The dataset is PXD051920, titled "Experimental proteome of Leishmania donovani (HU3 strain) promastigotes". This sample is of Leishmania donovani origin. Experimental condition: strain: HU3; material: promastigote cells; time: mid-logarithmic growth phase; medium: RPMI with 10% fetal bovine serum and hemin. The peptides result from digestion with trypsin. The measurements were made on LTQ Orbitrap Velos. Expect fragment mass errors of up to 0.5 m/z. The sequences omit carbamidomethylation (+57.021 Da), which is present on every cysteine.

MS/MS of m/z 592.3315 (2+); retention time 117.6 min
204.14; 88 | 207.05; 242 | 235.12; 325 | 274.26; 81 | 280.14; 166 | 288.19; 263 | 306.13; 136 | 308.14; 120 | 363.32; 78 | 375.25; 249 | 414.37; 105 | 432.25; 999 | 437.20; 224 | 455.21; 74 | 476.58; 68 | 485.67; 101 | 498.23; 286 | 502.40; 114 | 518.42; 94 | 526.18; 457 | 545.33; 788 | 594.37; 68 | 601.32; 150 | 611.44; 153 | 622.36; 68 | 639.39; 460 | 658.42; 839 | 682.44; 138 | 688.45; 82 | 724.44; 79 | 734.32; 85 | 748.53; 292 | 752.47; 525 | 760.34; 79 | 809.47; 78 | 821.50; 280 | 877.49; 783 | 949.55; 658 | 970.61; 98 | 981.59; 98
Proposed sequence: YAAGYILGTVR 0.99
Modified residues: none
Formula: C55H86N14O15
Mass error: +7.4 ppm
Matched intensity: 70%
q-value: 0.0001
Residues whose order the peaks leave open: Y1-A2, V10-R11
Fragment annotation: 207.05 a_2; 235.12 b_2; 274.26 y_2; 288.19 b_3-H2O; 306.13 b_3; 363.32 b_4; 375.25 y_3; 432.25 y_4; 498.23 a_5; 526.18 b_5; 545.33 y_5; 622.36 b_6-NH3; 639.39 b_6; 658.42 y_6; 724.44 a_7; 734.32 b_7-H2O; 752.47 b_7; 809.47 b_8; 821.50 y_7; 949.55 y_9; 981.59 a_10